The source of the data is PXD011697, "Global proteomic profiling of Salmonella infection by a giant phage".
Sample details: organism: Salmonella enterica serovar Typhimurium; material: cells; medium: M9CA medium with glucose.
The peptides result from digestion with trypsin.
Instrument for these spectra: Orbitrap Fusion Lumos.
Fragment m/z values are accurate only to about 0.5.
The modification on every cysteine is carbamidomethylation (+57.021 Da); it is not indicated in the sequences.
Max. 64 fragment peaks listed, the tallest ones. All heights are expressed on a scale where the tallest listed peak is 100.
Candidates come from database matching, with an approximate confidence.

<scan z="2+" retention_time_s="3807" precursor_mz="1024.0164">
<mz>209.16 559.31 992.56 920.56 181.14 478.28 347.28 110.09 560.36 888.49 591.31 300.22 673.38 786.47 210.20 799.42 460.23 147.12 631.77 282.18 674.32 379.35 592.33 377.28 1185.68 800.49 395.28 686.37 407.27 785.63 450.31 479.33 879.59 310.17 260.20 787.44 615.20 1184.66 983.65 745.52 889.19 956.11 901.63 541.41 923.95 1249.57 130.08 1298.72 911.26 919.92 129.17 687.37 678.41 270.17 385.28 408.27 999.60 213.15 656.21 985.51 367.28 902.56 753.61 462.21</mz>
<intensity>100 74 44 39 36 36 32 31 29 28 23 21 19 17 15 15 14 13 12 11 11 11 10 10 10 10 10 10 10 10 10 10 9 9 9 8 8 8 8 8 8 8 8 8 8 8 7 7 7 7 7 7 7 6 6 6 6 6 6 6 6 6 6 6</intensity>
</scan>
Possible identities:
1) HAPATHAISLM[Oxidation]DLNPDSLK, near certain
Modifications: oxidation on M11 | Elemental formula: C88H143N25O29S | Monoisotopic mass: 2046.0204 Da | Mass error: -1.1 ppm | Explained intensity: 55% | Bond coverage: 15 of 18 | Order taken from the database: H1-A2, P3-A4, S9-L10
Labelled peaks:
* 129.17 = y1-H2O
* 130.08 = y1-NH3
* 147.12 = y1
* 181.14 = a2
* 209.16 = b2
* 260.20 = y2
* 347.28 = y3
* 377.28 = b4
* 450.31 = a5
* 460.23 = b5-H2O
* 462.21 = y4
* 478.28 = b5
* 479.33 = b5+i
* 541.41 = y5-H2O
* 559.31 = y5
* 560.36 = y5+i
* 615.20 = b6
* 673.38 = y6
* 674.32 = y6+i
* 686.37 = b7
* 785.63 = y14^2
* 786.47 = y7
* 787.44 = y7+i
* 799.42 = b8
* 901.63 = y8
* 902.56 = y8+i
* 919.92 = y17^2
* 999.60 = b10